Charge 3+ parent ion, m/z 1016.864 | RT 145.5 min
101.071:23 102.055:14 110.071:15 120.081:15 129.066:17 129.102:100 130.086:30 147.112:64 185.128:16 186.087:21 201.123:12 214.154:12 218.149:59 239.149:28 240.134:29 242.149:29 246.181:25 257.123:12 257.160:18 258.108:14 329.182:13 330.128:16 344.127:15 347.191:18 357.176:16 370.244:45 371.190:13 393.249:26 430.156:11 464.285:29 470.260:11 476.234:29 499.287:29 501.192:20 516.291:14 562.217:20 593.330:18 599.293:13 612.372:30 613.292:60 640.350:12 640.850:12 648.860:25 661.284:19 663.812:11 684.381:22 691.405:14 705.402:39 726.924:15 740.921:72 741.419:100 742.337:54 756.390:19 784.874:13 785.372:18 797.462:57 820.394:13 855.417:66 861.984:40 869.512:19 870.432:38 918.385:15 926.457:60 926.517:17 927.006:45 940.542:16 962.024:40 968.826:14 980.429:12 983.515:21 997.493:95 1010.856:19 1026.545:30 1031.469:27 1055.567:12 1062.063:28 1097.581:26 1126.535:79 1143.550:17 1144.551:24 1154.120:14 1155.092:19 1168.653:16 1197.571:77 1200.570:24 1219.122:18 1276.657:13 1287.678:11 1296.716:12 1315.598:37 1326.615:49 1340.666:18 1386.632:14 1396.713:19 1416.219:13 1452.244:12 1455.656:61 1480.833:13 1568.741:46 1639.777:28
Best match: KQIELEKADIQLALEEAEAALEHEEAK
Reliability: 99%
Formula: C132H218N34O48; Monoisotopic mass: 3047.5663 Da; Measured neutral mass: 3047.570 Da; Residues whose order the peaks leave open: K1-Q2
Assigned peaks:
  147.112 y1
  218.149 y2
  347.191 y3
  476.234 y4
  613.292 y5
  742.337 y6
  855.417 y7
  926.457 y8
  997.493 y9
  1126.535 y10
  1197.571 y11
  599.293 y11 2+
  1326.615 y12
  663.812 y12 2+
  1455.656 y13
  1568.741 y14
  784.874 y14 2+
  1639.777 y15
  820.394 y15 2+
  1396.713 y25 2+
  257.160 b2
  370.244 b3
  499.287 b4
  612.372 b5
  741.419 b6
  869.512 b7
  940.542 b8
  1055.567 b9
  1168.653 b10
  1296.716 b11
  648.860 b11 2+
  705.402 b12 2+
  1480.833 b13
  740.921 b13 2+
  797.462 b14 2+
  861.984 b15 2+
  962.024 b17 2+
  1026.545 b18 2+
  1062.063 b19 2+
  1097.581 b20 2+
  1154.120 b21 2+
  1416.219 b25 2+
  129.102 y1-H2O
  130.086 y1-NH3
  201.123 y2-NH3
  329.182 y3-H2O
  239.149 b2-H2O
  240.134 b2-NH3
  120.081 b2-H2O 2+
  640.350 b11-NH3 2+
  1010.856 parent-H2O 3+
  185.128 int. LA
  214.154 int. QI-CO
  242.149 int. QI
  330.128 int. EEA
  357.176 int. DIQ
  371.190 int. QIE
  470.260 int. DIQL
  101.071 immonium Q
  102.055 immonium E
  110.071 immonium H
  640.850 b11-NH3 2+ isotope
  785.372 y14 2+ isotope

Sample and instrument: Taxon: Homo sapiens. Protease: trypsin. Spectra were acquired by HCD fragmentation.